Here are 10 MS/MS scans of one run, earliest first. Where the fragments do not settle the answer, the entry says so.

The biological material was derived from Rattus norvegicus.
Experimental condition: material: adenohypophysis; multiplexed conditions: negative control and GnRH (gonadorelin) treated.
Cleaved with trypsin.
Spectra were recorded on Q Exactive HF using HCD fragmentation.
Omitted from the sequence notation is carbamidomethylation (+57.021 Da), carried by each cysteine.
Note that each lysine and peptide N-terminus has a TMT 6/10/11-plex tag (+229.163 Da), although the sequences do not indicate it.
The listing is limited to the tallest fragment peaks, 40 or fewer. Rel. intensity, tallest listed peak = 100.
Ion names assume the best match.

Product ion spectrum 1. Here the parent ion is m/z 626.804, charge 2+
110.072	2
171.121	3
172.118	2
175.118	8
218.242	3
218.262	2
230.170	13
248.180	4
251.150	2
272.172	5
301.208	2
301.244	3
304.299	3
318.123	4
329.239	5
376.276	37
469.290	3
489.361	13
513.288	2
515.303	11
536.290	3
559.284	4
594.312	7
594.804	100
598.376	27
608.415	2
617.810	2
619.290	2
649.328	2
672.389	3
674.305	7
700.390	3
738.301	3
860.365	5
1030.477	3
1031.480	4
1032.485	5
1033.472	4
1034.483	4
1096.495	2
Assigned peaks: y1 +R = 175.118, y6 = 738.301, b1 +V = 329.239, b3 +AD = 515.303, b5 +AN = 700.390, y2-NH3 = 318.123, y6-CH4SO = 674.305, y8-CH4SO = 860.365, a1 = 301.244, a5 = 672.389, precursor-CH4SO^2 = 594.804, cleaved tag = 230.170
Peptide call: VADANM(+15.99)ACR
Conf.: 90%

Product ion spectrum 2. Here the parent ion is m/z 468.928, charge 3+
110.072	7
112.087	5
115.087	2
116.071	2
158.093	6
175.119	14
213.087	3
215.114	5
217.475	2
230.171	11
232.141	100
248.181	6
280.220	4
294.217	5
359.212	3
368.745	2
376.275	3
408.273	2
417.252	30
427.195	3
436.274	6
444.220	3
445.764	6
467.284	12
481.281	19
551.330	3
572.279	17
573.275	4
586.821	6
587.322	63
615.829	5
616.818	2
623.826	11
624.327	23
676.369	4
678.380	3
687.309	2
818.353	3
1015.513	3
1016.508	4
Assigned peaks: y1 +R = 175.119, y2 +G = 232.141, y4 +PD = 444.220, y6 +GA = 572.279, y7 +D = 687.309, y8 +M = 818.353, b1^2 +K = 294.217, b3^2 +MD = 417.252, b4^2 +G = 445.764, b5^2 +A = 481.281, b7^2 +PD = 587.322, b8^2 +G = 615.829, y1-NH3 = 158.093, y2-NH3 = 215.114, y4-NH3 = 427.195, internal-PD = 213.087, imm. R-NH3 = 112.087, cleaved tag = 230.171
Peptide call: KMDGAPDGR
Conf.: 99%

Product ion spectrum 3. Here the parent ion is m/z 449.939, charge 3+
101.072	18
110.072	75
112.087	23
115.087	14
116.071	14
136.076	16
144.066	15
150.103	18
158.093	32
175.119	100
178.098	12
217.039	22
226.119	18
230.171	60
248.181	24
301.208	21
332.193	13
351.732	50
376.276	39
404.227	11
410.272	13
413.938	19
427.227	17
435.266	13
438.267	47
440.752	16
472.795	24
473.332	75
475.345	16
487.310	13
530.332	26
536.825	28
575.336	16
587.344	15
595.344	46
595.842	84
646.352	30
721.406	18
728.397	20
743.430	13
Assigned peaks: y1 +R = 175.119, y3 +QT = 404.227, y5 +LE = 646.352, b2^2 +KD = 351.732, b4^2 +LE = 472.795, b5^2 +Q = 536.825, b6^2 +T = 587.344, y1-NH3 = 158.093, imm. Q = 101.072, imm. R-NH3 = 112.087, cleaved tag = 230.171
Peptide call: KDLEQTR
Conf.: 95%

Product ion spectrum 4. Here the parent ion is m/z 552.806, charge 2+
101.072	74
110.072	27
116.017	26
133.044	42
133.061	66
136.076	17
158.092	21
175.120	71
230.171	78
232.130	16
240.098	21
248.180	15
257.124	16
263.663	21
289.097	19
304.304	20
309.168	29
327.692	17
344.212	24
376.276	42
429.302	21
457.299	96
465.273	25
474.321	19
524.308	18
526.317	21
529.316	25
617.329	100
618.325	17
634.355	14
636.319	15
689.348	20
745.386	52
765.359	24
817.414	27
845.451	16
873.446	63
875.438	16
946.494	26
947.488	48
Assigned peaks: y1 +R = 175.120, b3 +AEV = 529.316, b4 +C = 689.348, b5 +Q = 817.414, y1-NH3 = 158.092, imm. Q = 101.072, imm. C(cam) = 133.044, cleaved tag = 230.171
Peptide call: AEVCQLR
Conf.: 90%

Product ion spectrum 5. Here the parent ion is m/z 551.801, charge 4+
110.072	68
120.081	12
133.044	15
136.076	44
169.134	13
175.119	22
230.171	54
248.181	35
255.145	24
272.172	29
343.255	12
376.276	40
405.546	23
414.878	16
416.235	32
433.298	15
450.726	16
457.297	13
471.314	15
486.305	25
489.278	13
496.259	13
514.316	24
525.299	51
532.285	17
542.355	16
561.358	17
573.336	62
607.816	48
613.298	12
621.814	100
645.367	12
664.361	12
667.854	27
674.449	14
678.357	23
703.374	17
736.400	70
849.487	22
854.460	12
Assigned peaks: y1 +R = 175.119, y2 +P = 272.172, y4 +TI = 486.305, y5 +S = 573.336, y6 +Y = 736.400, y7 +L = 849.487, b1 +L = 343.255, b2 +N = 457.297, b3 +G = 514.316, b6 +PQD = 854.460, b7^2 +H = 496.259, b9^2 +NH = 621.814, b9^3 = 414.878, b10^2 +L = 678.357, y2-NH3 = 255.145, b9-NH3^2 = 613.298, imm. H = 110.072, imm. Y = 136.076, cleaved tag = 230.171
Peptide call: LNGPQDHNHLLYSTIPR
Conf.: 99%

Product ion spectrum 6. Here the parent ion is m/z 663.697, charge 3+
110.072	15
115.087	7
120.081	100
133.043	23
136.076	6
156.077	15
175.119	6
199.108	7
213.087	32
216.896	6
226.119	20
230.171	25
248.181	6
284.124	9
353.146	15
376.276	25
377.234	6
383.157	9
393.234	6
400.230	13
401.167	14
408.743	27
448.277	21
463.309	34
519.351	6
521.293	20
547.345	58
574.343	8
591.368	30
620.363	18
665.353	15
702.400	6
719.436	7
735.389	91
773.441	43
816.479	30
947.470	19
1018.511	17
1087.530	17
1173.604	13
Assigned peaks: y1 +K = 376.276, y2 +S = 463.309, y3 +Q = 591.368, y5 +PQ = 816.479, y5^2 = 408.743, b2 +FA = 448.277, b3 +V = 547.345, b5 +PE = 773.441, b9 = 1173.604, y3-NH3 = 574.343, y4-NH3 = 702.400, y5-NH3^2 = 400.230, a3 = 519.351, internal-PT = 199.108, internal-DP = 213.087, internal-PQ = 226.119, internal-PTSD = 401.167, imm. F = 120.081, cleaved tag = 230.171
Peptide call: FAVPEPTSDPQQSK
Conf.: 99%

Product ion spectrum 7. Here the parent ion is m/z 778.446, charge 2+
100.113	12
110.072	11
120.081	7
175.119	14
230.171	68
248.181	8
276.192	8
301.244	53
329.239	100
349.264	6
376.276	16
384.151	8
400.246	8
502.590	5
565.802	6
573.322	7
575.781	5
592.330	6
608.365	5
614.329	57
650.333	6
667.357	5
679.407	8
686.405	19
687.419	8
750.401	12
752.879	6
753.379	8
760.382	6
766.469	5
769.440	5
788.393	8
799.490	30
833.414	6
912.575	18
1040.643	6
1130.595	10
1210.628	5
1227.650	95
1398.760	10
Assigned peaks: y1 +R = 175.119, y10 = 1130.595, y10^2 = 565.802, y11 +P = 1227.650, y11^2 = 614.329, b1 +V = 329.239, y11-NH3 = 1210.628, a1 = 301.244, precursor-H2O^2 = 769.440, cleaved tag = 230.171
Peptide call: VPPTVTNAVSWR
Conf.: 90%

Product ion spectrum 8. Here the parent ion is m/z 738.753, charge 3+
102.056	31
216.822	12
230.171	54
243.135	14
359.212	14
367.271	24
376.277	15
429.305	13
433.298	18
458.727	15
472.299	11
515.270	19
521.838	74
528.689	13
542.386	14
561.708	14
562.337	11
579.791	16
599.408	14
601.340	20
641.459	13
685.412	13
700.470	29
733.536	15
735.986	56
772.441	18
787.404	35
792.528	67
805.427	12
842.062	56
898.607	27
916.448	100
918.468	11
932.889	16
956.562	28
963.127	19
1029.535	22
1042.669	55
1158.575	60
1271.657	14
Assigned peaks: y1 +K = 376.277, y2 +G = 433.298, y3 +E = 562.337, y5 +NE = 805.427, b1 +E = 359.212, b4 +VVQ = 685.412, b5 +S = 772.441, imm. E = 102.056, cleaved tag = 230.171
Peptide call: EVVQSPLNISLNEEGK
Conf.: 90%

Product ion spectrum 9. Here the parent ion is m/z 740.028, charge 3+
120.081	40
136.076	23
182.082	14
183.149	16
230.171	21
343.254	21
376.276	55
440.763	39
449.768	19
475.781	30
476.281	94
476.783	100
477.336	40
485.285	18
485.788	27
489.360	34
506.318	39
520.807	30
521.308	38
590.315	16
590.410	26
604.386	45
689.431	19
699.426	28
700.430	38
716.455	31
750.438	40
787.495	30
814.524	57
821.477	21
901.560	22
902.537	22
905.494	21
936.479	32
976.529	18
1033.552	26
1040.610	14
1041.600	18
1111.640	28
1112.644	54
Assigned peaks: y7 = 936.479, b3 +SCI = 590.315, imm. F = 120.081, imm. Y = 136.076, cleaved tag = 230.171
Peptide call: SCIYNAQTDPFCPIFR
Conf.: 60%

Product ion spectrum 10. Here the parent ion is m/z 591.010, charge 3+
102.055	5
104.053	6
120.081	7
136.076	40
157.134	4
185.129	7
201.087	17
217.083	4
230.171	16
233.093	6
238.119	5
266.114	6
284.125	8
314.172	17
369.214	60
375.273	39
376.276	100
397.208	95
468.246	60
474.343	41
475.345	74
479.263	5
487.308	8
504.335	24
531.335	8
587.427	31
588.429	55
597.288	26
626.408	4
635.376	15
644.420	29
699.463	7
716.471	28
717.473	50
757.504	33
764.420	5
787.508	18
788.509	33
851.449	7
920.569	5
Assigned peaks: y1 +K = 376.276, y2 +Q = 504.335, y3 +M = 635.376, y4 +E = 764.420, y5 +S = 851.449, b3 +TLS = 531.335, b4 +L = 644.420, b5 +L = 757.504, b6 +Y = 920.569, y2-NH3 = 487.308, b4-H2O = 626.408, imm. E = 102.055, imm. M = 104.053, imm. Y = 136.076, cleaved tag = 230.171
Peptide call: TLSLLYSEMQK
Conf.: 99%